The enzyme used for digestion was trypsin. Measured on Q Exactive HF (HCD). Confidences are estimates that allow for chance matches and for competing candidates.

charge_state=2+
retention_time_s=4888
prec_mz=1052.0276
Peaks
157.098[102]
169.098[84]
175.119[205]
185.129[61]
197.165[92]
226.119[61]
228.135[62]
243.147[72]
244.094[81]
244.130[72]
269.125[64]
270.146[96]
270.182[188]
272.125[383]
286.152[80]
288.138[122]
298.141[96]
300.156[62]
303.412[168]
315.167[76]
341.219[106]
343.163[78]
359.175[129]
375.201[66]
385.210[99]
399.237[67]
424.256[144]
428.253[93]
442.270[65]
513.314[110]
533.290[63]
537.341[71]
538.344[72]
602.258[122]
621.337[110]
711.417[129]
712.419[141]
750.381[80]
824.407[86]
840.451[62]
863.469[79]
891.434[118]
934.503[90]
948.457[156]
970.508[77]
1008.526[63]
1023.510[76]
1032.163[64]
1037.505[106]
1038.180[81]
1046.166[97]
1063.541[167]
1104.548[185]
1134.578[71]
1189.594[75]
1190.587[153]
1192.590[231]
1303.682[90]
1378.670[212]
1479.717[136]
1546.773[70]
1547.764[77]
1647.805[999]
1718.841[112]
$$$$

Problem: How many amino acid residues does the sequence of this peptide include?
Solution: Residues: 19.

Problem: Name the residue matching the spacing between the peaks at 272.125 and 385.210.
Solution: The spacing of 113.085 matches leucine or isoleucine (L/I), whose residue mass is 113.084.

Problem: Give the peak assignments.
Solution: y1 (175.119) | y3 (375.201) | y5 (621.337) | y6 (750.381) | y7 (863.469) | y8 (934.503) | y9 (1063.541) | y10 (1192.590) | y11 (1378.670) | y12 (1479.717) | y14 (1647.805) | y14++ (824.407) | y15 (1718.841) | b3 (272.125) | b4 (385.210) | y2-H2O (286.152) | a3 (244.130) | int. GV (157.098) | int. AP (169.098) | int. LA (185.129) | int. PAT (270.146) | int. GVL (270.182) | int. TW (288.138) | int. VAE (300.156) | int. GVLA (341.219) | int. ATW (359.175)

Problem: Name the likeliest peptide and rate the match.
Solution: DGVLAPATWEEALEFVAER - 99%